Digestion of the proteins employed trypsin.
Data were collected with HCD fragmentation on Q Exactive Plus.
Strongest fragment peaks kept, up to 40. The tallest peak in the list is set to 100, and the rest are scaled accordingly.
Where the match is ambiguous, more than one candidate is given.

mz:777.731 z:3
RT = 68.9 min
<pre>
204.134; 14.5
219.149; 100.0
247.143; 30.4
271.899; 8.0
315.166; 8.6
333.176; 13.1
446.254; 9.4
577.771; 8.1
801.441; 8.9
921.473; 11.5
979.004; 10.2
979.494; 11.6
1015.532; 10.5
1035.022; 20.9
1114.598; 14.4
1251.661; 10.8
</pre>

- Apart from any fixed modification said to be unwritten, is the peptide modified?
  No modification to report.

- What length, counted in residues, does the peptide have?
  Residues: 21.

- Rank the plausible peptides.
  FVQDGFSWLHVVDLNGAIEGK
Match confidence: 99%

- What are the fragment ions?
  204.134 y(2), 219.149 a(2), 247.143 b(2), 315.166 y(3)-H2O, 333.176 y(3), 446.254 y(4), 801.441 y(8), 921.473 y(17)^2, 979.004 y(18)^2, 1015.532 y(10), 1114.598 y(11), 1251.661 y(12)

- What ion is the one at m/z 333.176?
  It is y(3) at m/z 333.176: the last 3 residues (EGK), charge 1+.

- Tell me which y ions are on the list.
  y2, y3, y4, y8, y10, y11, y12, y17 and y18.

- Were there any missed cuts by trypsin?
  It has none.

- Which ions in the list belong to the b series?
  b2.